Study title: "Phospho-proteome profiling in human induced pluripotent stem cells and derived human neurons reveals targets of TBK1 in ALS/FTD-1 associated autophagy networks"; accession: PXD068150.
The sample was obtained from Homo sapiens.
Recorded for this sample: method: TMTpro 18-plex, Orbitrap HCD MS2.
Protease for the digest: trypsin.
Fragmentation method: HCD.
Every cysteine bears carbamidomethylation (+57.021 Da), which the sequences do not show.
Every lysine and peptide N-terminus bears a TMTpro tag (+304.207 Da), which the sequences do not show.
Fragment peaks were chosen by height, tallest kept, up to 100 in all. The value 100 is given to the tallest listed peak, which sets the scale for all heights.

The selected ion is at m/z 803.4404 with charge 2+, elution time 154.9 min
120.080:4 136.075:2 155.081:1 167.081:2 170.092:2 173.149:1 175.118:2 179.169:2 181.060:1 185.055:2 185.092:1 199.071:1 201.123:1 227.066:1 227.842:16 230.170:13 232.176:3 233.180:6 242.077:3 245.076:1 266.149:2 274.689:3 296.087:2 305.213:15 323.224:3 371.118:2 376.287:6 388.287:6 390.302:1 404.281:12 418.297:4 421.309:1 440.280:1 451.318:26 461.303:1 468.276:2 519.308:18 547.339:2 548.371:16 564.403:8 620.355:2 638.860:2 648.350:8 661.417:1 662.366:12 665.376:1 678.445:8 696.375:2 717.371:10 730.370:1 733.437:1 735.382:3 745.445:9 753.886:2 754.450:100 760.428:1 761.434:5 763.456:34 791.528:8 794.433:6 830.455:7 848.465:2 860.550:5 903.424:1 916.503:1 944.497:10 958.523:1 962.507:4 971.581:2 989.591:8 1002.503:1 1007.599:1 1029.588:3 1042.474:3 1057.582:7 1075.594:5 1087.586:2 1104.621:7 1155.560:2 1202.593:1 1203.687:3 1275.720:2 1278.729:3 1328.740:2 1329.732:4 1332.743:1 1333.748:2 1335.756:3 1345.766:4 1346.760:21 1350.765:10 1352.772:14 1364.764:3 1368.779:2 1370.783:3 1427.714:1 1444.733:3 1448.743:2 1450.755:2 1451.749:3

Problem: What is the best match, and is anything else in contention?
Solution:
* VDES(+79.97)LNIK, 0.99

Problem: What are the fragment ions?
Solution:
- 227.066: int DE-H2O
- 245.076: int DE
- 305.213: cleaved tag
- 376.287: a1
- 404.281: b1
- 451.318: y1
- 519.308: b2
- 564.403: y2
- 620.355: a3
- 648.350: b3
- 661.417: y3-NH3
- 678.445: y3
- 717.371: b4-H3PO4
- 754.450: precursor-H3PO4(2+)
- 791.528: y4
- 794.433: precursor-H2O(2+)
- 830.455: b5-H3PO4
- 860.550: y5-H3PO4
- 944.497: b6-H3PO4
- 958.523: y5
- 989.591: y6-H3PO4
- 1042.474: b6
- 1057.582: b7-H3PO4
- 1104.621: y7-H3PO4
- 1155.560: b7
- 1202.593: y7

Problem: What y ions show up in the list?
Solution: y1, y2, y3, y4, y5 and y7.

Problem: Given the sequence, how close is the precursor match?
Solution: Calc. m/z 803.4409, error -0.6 ppm.

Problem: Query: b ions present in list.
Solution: b1, b2, b3, b6 and b7.